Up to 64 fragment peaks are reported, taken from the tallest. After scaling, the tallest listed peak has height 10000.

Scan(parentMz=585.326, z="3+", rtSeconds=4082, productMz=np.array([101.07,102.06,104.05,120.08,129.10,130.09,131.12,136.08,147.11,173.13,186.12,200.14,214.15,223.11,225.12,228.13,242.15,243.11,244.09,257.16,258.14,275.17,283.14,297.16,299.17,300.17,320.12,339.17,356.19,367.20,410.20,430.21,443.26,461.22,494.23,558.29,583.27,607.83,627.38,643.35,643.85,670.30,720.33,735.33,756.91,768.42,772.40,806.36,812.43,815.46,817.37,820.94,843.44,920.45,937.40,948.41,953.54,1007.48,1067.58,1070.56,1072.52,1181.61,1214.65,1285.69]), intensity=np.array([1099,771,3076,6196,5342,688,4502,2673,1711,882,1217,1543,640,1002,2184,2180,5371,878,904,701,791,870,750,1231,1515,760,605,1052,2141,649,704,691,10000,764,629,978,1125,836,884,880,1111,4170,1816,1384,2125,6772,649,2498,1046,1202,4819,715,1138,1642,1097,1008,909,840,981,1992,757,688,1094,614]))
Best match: IQNLAFNGKPIDPAQK
Match confidence: 99%
Mods: none | Molecular formula: C79H128N22O23 | Theoretical neutral mass: 1752.9523 Da | Matched intensity: 59% | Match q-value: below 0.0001 | Stretches of unproven order: G8-K9, P10-I11, P13-A14
Fragment assignments: 101.07: imm. Q, 120.08: imm. F, 129.10: y1-H2O, 130.09: y1-NH3, 147.11: y1, 186.12: internal-GK, 200.14: internal-NL-CO, 214.15: a2, 225.12: b2-NH3, 228.13: internal-NL, 242.15: b2, 243.11: internal-QN, 257.16: y2-H2O, 258.14: y2-NH3, 275.17: y2, 297.16: internal-PAQ, 299.17: internal-NLA, 300.17: internal-NGK, 339.17: b3-NH3, 356.19: b3, 443.26: y4, 558.29: y5, 607.83: y11++, 643.35: y12++, 643.85: y12++ M+1, 756.91: y14++, 768.42: y7, 812.43: y15-NH3++, 820.94: y15++, 953.54: y9, 1067.58: y10, 1214.65: y11, 1285.69: y12

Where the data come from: Proteolysis: trypsin. The instrument in this experiment was Orbitrap Exploris 480; ions were fragmented by HCD.